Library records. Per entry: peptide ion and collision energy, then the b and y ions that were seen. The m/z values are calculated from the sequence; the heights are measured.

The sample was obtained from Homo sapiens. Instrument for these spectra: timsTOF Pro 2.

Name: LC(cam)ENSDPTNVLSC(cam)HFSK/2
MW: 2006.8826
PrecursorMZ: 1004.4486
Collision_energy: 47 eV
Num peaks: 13
274.1220 431 b2
381.2133 733 y3
517.2075 396 b4
518.2722 455 y4
678.3028 278 y5
719.2665 189 b6
765.3348 431 y6
816.3193 319 b7
878.4189 467 y7
977.4873 999 y8
1091.5303 219 y9
1130.4783 502 b10
1289.6307 916 y11

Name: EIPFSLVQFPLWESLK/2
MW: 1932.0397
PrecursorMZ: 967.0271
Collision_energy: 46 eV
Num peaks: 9
347.2289 653 y3
476.2715 973 y4
662.3508 608 y5
687.3712 999 b6
872.4876 819 y7
1019.5560 557 y8
1147.6146 500 y9
1246.6830 295 y10
1446.7991 365 y12

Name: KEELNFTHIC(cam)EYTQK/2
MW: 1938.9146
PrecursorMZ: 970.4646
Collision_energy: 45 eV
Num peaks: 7
376.2191 999 y3
539.2824 467 y4
614.3144 815 b5
941.4397 328 y7
1078.4987 363 y8
1112.5735 487 b9
1272.6041 219 b10

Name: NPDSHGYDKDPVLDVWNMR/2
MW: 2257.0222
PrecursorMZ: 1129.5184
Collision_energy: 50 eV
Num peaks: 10
606.2817 416 y4
608.2423 507 b6
705.3501 757 y5
771.3057 885 b7
820.3770 999 y6
886.3326 439 b8
933.4611 568 y7
1129.4545 182 b10
1129.5823 719 y9
1487.7311 416 y12

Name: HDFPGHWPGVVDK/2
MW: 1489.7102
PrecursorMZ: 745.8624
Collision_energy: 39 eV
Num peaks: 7
400.1616 999 b3
517.2980 544 y5
554.2358 76 b5
614.3508 424 y6
800.4301 310 y7
937.4890 974 y8
1091.5632 525 y10

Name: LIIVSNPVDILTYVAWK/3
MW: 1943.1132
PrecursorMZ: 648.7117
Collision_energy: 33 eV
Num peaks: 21
227.1754 250 b2
333.1921 289 y2
340.2595 612 b3
404.2292 298 y3
439.3279 334 b4
503.2976 609 y4
526.3599 435 b5
640.4028 264 b6
652.8661 154 y11++
666.3610 559 y5
709.8876 51 y12++
737.4556 239 b7
767.4086 435 y6
836.5240 326 b8
880.4927 999 y7
951.5510 393 b9
993.5768 298 y8
1064.6350 138 b10
1108.6038 348 y9
1207.6721 258 y10
1304.7249 95 y11

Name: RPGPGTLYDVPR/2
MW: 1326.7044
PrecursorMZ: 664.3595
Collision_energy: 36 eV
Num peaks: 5
371.2401 618 y3
679.3886 999 b7
957.4789 275 b9
1056.5472 556 b10
1171.6106 631 y11

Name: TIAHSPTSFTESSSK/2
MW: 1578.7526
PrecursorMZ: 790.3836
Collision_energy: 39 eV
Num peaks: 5
321.1768 694 y3
408.2089 999 y4
423.2350 204 b4
1070.5000 527 y10
1157.5321 564 y11

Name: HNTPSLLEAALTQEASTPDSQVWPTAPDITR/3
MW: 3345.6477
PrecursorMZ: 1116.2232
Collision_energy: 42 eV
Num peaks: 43
276.1666 263 y2
389.2507 274 y3
435.7376 370 y8++
446.7298 691 b8++
482.2484 982 b9++
517.7669 161 b10++
528.7773 818 y9++
574.3090 705 b11++
601.3304 626 y5
624.8328 226 b12++
642.3408 397 y11++
650.3256 400 b6
672.3675 99 y6
743.3702 250 y13++
753.3834 352 b14++
763.4097 335 b7
773.4152 315 y7
788.9019 332 b15++
791.8967 800 y14++
832.4179 452 b16++
842.4205 342 y15++
870.4680 999 y8
885.9365 243 y16++
892.4523 339 b8
921.4551 414 y17++
931.4681 270 b18++
963.4894 383 b9
985.9763 400 y18++
1034.5265 339 b10
1056.5472 301 y9
1096.5270 373 b21++
1146.0612 705 b22++
1147.6106 280 b11
1155.6157 161 y10
1157.0715 380 y21++
1239.1008 263 b23++
1248.6583 150 b12
1287.6272 263 b24++
1370.7063 110 y12
1373.6696 157 b26++
1582.7860 506 y14
1586.7753 233 b30++
1683.8336 106 y15

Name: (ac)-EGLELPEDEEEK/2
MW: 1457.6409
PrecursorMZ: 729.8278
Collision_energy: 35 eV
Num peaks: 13
276.1554 28 y2
405.1980 86 y3
534.2406 71 y4
584.2926 70 b5
649.2675 77 y5
778.3101 87 y6
875.3629 999 y7
925.4149 177 b8
988.4470 304 y8
1117.4895 236 y9
1183.5001 39 b10
1230.5736 46 y10
1287.5951 18 y11

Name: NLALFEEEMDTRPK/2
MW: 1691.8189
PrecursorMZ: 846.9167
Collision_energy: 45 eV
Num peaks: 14
299.1714 705 b3
400.2667 420 y3
412.2554 949 b4
501.3144 890 y4
559.3239 588 b5
616.3413 747 y5
747.3818 747 y6
817.4091 277 b7
876.4244 201 y7
1005.4670 890 y8
1134.5095 898 y9
1281.5780 999 y10
1394.6620 588 y11
1465.6991 932 y12